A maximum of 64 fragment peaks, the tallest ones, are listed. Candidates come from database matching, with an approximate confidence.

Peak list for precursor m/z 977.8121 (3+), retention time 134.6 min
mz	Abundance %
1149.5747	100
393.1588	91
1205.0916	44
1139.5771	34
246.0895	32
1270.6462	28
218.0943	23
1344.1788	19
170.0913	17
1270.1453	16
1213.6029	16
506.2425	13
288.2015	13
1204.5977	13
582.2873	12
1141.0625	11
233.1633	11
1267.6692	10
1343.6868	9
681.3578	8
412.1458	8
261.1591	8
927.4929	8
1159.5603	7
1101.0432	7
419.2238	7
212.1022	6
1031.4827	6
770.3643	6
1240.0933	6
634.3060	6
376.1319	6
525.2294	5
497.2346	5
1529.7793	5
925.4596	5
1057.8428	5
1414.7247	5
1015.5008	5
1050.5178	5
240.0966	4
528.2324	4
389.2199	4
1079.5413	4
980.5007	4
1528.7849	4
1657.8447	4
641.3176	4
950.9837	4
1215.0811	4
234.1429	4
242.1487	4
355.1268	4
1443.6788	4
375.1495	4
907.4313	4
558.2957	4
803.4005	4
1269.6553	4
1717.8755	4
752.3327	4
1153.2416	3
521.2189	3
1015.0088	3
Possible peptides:
1) NMFIQPTAEELENFKPDFVVYNASK [very high, 99%]
Mods: none; Chemical formula: C134H199N31O41S; Calculated mass: 2930.4160 Da; Precursor mass error: -0.5 ppm; Intensity explained: 80%; Backbone bonds with an ion: 17 of 24; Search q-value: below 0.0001; Protein: Phosphoenolpyruvate carboxykinase (ATP) (pckA, A0A3E2VHP9); Precursor neutral mass: 2930.414 Da; Residues whose order the peaks leave open: N1-M2, E9-L11, P16-D17, F18-V19, N22-A23, S24-K25
Fragment annotation: a(2)+ (218.09), internal FI-CO (233.16), y(2)+ (234.14), internal IQ (242.15), b(2)+ (246.09), internal FI (261.16), b(3)-H2O+ (375.15), b(3)-NH3+ (376.13), internal FIQ (389.22), b(3)+ (393.16), y(4)+ (419.22), b(4)+ (506.24), internal PTAEE (528.23), internal PDFVV (558.30), y(5)+ (582.29), b(5)+ (634.31), internal PTAEEL (641.32), y(6)+ (681.36), y(8)+ (927.49), y(17)++ (1015.01), y(18)++ (1050.52), y(19)++ (1101.04), y(10)+ (1139.58), y(20)-NH3++ (1141.06), y(20)++ (1149.57), y(21)-H2O++ (1204.60), y(21)-NH3++ (1205.09), y(21)++ (1213.60), y(11)+ (1267.67), y(22)++ (1270.15), y(22)++ M+1 (1270.65), y(23)++ (1343.69), y(23)++ M+1 (1344.18), y(12)+ (1414.72), y(13)+ (1528.78), y(13)+ M+1 (1529.78), y(14)+ (1657.84)

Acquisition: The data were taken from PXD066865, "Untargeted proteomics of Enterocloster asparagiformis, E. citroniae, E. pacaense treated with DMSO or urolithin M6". The protease used was trypsin. Mass spectrometer used: Orbitrap Fusion.